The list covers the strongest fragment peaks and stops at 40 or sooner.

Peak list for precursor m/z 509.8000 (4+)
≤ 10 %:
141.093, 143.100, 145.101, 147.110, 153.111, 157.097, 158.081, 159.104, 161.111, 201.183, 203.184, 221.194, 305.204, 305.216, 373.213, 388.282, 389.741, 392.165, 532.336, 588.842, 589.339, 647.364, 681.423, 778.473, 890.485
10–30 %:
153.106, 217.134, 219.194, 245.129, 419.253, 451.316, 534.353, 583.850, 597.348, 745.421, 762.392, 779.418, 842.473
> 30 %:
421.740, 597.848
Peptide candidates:
1) [iTRAQ8plex]-NLDDK[iTRAQ8plex]PFM[Oxidation]K[iTRAQ8plex] [probable]
Modifications: an iTRAQ 8-plex tag on the N-terminus, an iTRAQ 8-plex tag on K5, oxidation on M8 and an iTRAQ 8-plex tag on K9
Molecular formula: C70[13C]21H150N21[15N]3O25S
Share of listed intensity explained: 68%
Backbone bonds with an ion: 7 of 8
Neutral mass: 2035.171 Da
Residues whose order the peaks leave open: F7-M8
Marked peaks:
451.32	y1
745.42	y3
373.21	y3²⁺
842.47	y4
421.74	y4²⁺
419.25	b1
532.34	b2
647.36	b3
762.39	b4
597.85	b5²⁺
534.35	y2-CH4SO
681.42	y3-CH4SO
778.47	y4-CH4SO
389.74	y4-CH4SO²⁺
588.84	b5-H2O²⁺
589.34	b5-NH3²⁺
217.13	internal PF-CO
245.13	internal PF
392.17	internal PFM[Oxidation]
305.22	intact tag

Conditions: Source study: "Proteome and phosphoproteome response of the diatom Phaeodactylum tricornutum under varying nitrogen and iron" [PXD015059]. The biological source of the sample is Phaeodactylum tricornutum. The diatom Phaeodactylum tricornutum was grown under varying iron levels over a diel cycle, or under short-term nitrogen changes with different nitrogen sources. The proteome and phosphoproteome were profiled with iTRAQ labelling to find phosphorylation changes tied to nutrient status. Recorded for this sample: material: cells; fraction: fraction 3. What were the spectra measured on? LTQ Orbitrap Velos.